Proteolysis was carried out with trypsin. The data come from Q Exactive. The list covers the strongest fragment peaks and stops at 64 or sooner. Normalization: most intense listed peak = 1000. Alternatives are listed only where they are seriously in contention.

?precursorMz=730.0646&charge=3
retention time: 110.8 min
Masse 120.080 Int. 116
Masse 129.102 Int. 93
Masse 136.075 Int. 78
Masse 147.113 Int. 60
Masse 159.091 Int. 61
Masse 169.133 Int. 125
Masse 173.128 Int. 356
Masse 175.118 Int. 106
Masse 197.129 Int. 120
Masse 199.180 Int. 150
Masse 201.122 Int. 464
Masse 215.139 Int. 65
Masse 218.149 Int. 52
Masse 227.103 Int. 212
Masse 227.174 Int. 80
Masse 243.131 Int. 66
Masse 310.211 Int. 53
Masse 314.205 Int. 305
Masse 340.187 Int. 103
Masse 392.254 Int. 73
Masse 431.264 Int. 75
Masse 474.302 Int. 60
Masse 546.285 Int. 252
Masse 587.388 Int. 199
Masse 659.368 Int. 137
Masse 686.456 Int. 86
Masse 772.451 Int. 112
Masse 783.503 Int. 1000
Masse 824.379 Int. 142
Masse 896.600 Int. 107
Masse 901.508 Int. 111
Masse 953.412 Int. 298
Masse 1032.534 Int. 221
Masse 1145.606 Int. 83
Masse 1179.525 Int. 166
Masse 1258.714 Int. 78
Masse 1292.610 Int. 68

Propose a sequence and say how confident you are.
VEHESLEEPELLPVILSVR, almost certain, 99%

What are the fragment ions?
internal PV-CO (169.133) | y1 (175.118) | internal PV (197.129) | internal LL-CO (199.180) | a2 (201.122) | internal EP (227.103) | internal LL (227.174) | internal LPV (310.211) | internal PEL (340.187) | y7²⁺ (392.254) | y4 (474.302) | y5 (587.388) | y6 (686.456) | y7 (783.503) | b7 (824.379) | y8 (896.600) | b8 (953.412) | b10 (1179.525) | b11 (1292.610)